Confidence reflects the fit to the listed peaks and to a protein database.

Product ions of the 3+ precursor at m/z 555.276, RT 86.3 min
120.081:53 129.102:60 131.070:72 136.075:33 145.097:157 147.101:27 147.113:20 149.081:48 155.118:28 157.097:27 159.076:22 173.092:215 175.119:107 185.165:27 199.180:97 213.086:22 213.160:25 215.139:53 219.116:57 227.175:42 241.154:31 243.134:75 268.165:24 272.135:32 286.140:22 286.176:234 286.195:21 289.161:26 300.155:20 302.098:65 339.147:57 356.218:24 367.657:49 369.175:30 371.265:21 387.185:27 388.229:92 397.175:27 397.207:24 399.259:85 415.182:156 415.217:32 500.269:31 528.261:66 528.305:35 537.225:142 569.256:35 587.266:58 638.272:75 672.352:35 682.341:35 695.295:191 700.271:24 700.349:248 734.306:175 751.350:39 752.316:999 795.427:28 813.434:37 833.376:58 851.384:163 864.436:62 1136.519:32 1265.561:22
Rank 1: TAIIEGDIVGGTC[Methylthio]VNR 0.99
Formula: C68H118N20O24S2; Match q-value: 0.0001; Precursor neutral mass: 1662.806 Da; Order not shown by the fragments: T1-A2, G6-D7
Peaks accounted for: 129.10 -> internal VG-CO | 145.10 -> a2 | 157.10 -> internal VG | 159.08 -> internal GT | 173.09 -> b2 | 175.12 -> y1 | 185.17 -> internal IV-CO | 199.18 -> internal II-CO | 213.16 -> internal IV | 215.14 -> internal IE-CO | 227.18 -> internal II | 243.13 -> internal IE | 268.17 -> b3-H2O | 272.14 -> y2-NH3 | 286.14 -> internal GDI | 286.18 -> b3 | 289.16 -> y2 | 300.16 -> internal IEG | 302.10 -> internal EGD | 339.15 -> y6-H2O++ | 356.22 -> internal IIE | 367.66 -> y7-H2O++ | 371.27 -> a4 | 388.23 -> y3 | 399.26 -> b4 | 415.18 -> internal IEGD | 528.31 -> b5 | 537.23 -> y4 | 638.27 -> y5 | 672.35 -> a7 | 682.34 -> b7-H2O | 695.30 -> y6 | 700.35 -> b7 | 734.31 -> y7-H2O | 752.32 -> y7 | 795.43 -> b8-H2O | 813.43 -> b8 | 833.38 -> y8-H2O | 851.38 -> y8 | 1136.52 -> y11 | 1265.56 -> y12

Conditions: Organism: Marchantia polymorpha. Digestion: trypsin. Spectra were recorded on Orbitrap Exploris 480 using HCD fragmentation.